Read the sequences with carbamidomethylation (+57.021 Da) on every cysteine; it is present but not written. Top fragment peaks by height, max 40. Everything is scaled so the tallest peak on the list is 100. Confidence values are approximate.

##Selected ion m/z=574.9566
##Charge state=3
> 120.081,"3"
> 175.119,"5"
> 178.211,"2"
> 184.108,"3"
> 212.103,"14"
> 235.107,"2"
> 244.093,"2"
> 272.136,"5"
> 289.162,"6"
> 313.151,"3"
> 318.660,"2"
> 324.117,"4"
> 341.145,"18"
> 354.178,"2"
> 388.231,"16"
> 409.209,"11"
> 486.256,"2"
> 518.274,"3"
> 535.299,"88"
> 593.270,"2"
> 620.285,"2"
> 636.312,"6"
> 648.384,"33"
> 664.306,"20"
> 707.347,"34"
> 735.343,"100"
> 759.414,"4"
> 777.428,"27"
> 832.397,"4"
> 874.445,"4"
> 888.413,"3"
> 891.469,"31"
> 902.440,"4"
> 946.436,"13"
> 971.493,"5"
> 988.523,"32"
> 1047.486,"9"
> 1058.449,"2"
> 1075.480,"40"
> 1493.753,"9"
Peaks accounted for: 175.119 [y1 +R], 289.162 [y2 +N], 388.231 [y3 +V], 535.299 [y4 +F], 648.384 [y5 +I], 777.428 [y6 +E], 891.469 [y7 +N], 988.523 [y8 +P], 593.270 [b5], 664.306 [b6 +A], 735.343 [b7 +A], 832.397 [b8 +P], 946.436 [b9 +N], 1075.480 [b10 +E], 272.136 [y2-NH3], 518.274 [y4-NH3], 759.414 [y6-H2O], 874.445 [y7-NH3], 971.493 [y8-NH3], 486.256 [y8-NH3++], 1058.449 [b10-NH3], 636.312 [a6], 707.347 [a7], 1047.486 [a10], 184.108 [int PN-CO], 212.103 [int PN], 244.093 [int NE], 341.145 [int PNE], 354.178 [int AAPN], 120.081 [imm. F]
Peptide: GDRYTAAPNEIFVNR
Confidence in the match: firm, 99%
PTMs: none; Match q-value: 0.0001; Neutral mass: 1721.848 Da; Order not fixed by the main ion series: G1-T5

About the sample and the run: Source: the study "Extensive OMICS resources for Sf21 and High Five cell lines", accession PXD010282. The study's record names Spodoptera frugiperda and Trichoplusia ni. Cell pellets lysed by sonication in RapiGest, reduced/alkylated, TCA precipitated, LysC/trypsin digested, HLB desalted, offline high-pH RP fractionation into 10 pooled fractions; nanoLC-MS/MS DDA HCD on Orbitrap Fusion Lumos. Proteins were cut into peptides with trypsin. Peaks come from MaxQuant's processed lists, in which most multiply charged fragments are given as 1+.